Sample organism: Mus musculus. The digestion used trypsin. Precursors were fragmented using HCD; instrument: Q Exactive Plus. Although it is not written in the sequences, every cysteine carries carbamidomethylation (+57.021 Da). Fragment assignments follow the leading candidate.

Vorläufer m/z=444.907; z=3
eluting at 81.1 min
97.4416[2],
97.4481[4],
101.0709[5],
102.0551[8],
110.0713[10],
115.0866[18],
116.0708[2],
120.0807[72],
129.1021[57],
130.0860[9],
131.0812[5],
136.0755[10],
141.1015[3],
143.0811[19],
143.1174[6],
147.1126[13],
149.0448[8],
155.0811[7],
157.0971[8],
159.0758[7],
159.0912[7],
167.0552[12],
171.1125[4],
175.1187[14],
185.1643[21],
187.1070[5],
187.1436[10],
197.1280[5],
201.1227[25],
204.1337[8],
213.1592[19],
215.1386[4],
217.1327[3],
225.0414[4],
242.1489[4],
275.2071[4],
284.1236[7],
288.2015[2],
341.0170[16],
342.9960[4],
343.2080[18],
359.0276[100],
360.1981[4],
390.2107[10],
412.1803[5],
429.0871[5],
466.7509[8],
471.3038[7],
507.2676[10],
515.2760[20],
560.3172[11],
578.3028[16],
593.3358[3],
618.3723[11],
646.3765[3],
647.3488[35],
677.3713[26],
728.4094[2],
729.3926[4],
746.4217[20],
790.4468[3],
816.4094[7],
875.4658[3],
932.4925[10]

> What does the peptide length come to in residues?
Its length is 12 residues.

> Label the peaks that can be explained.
{"175.12": "y1", "343.21": "y3", "471.30": "y4", "618.37": "y5", "746.42": "y6", "875.47": "y7", "932.49": "y8", "466.75": "y8++", "515.28": "y9++", "157.10": "b2", "129.10": "a2", "284.12": "internal PGE", "412.18": "internal PGEQ", "101.07": "immonium Q", "102.06": "immonium E", "120.08": "immonium F"}

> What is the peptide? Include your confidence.
GVFPGEQFKPAR
Probability: 0.99
Alternative assignments: none found
Probable second peptide in the scan: VLVAFGQR (2+, m/z 445.27): b2 213.16, y3 360.20, y4 507.27, y5 578.30, y6 677.37